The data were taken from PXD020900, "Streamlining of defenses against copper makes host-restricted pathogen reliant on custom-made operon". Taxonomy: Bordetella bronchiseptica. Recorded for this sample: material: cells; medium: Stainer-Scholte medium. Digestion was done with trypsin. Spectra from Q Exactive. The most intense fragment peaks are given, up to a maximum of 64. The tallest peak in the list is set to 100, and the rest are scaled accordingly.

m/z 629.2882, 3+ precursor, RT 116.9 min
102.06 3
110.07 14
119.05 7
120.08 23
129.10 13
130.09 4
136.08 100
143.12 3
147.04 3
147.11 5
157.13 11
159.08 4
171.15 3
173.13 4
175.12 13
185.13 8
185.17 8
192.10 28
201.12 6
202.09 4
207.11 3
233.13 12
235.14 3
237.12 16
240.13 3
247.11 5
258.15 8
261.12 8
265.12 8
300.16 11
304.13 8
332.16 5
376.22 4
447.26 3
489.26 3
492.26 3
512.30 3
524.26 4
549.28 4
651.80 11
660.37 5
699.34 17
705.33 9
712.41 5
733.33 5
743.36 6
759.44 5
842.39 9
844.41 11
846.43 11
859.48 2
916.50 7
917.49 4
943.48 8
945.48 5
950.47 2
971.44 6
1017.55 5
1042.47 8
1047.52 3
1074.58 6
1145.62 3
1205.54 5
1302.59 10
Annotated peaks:
mz,ion
175.12,y1 +R
489.26,y3 +WQ
705.33,y5 +SE
842.39,y6 +H
971.44,y7 +E
1042.47,y8 +A
1205.54,y9 +Y
1302.59,y10 +P
651.80,y10++
733.33,y11++ +Y
265.12,b2 +YT
247.11,b2-H2O
304.13,b3-H2O
237.12,a2
159.08,internal TG
233.13,internal YP-CO
240.13,internal TGV-H2O
258.15,internal TGV
261.12,internal YP
332.16,internal PYA
102.06,imm(E)
110.07,imm(H)
136.08,imm(Y)
Suggested sequence: YTGVYPYAEHSEWQR (confidence 0.99)
Backbone bonds with an ion: 10 of 14
Taxon: Bordetella bronchiseptica
Measured neutral mass: 1884.843 Da
Order not fixed by the main ion series: Y1-T2, G3-V4, S11-E12, W13-Q14